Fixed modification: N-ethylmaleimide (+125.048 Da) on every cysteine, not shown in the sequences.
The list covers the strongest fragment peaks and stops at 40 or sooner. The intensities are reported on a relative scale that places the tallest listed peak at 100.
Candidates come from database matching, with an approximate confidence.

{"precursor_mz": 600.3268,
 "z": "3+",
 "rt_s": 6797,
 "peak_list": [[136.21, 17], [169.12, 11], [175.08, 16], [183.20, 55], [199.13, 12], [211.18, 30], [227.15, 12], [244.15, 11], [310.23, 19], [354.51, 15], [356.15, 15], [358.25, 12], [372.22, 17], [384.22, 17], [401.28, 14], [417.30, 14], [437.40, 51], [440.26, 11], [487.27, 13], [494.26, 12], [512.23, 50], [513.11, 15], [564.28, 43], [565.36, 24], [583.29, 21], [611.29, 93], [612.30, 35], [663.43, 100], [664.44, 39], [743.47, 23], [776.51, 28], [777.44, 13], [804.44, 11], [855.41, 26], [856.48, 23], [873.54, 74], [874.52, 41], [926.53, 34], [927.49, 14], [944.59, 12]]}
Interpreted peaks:
- y1, 175.08
- y3, 417.30
- y4, 564.28
- y5, 663.43
- y6, 776.51
- y7, 873.54
- y7++, 437.40
- y8, 944.59
- b3, 384.22
- b5, 611.29
- b7, 855.41
- b8, 926.53
- b4-H2O, 494.26
- a3, 356.15
- a5, 583.29
- b4 or b9++, 512.23
- b5 13C, 612.30
- y5 13C, 664.44
- y6 13C, 777.44
- y7 13C, 874.52
- b8 13C, 927.49
Call: (+42.01)-GFHQVPFAPIVFIER
How sure: highly likely
Modifications: acetylation on the N-terminus; Calculated mass: 1797.9566 Da; Precursor mass error: +1.1 ppm; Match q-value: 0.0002; Species: Homo sapiens

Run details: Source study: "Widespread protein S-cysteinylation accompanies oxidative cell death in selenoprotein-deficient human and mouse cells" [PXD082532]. Species in the dataset: Homo sapiens and Mus musculus. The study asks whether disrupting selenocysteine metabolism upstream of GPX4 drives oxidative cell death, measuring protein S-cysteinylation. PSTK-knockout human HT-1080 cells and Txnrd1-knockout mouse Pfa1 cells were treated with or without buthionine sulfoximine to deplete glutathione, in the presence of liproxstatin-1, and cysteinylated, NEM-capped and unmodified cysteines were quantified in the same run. Conditions of this sample: extract: in-gel tryptic digest. Protease for the digest: trypsin. MS2 spectra: HCD, acquired on Orbitrap Fusion Lumos. Fragment m/z values are accurate only to about 0.5.